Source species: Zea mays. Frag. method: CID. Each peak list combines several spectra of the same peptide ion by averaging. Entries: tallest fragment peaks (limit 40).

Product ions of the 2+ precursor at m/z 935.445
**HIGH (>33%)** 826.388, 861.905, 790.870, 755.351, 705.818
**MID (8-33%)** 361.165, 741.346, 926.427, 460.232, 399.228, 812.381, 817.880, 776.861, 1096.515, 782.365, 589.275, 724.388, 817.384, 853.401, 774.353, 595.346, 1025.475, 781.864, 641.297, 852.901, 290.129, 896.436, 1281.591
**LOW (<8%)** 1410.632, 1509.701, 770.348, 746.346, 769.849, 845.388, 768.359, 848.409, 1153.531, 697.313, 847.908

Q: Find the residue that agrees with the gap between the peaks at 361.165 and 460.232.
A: Observed 99.067, residue mass 99.068, matched to valine (V).

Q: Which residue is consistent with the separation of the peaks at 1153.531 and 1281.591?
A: It works out to 128.060, which fits glutamine (Q) (residue mass 128.059).

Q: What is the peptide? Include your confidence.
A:
#1 LERPVEGDEAGQEVAAAE (99%)

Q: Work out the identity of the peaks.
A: y3 = 290.129, y4 = 361.165, y5 = 460.232, y6 = 589.275, y8 = 774.353, y9 = 845.388, b3 = 399.228, b5 = 595.346, b6 = 724.388, b8 = 896.436, b9 = 1025.475, b10 = 1096.515, b11 = 1153.531, b12 = 1281.591, b12++ = 641.297, b13 = 1410.632, b13++ = 705.818, b14 = 1509.701, b14++ = 755.351, b15++ = 790.870, b16++ = 826.388, b17++ = 861.905, b13-NH3++ = 697.313, b14-H2O++ = 746.346, b15-H2O++ = 781.864, b15-NH3++ = 782.365, b16-H2O++ = 817.384, b16-NH3++ = 817.880, b17-H2O++ = 852.901, b17-NH3++ = 853.401, precursor-H2O++ = 926.427

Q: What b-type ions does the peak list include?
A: b3, b5, b6, b8, b9, b10, b11, b12, b13, b14, b15, b16 and b17.

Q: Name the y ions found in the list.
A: y3, y4, y5, y6, y8 and y9.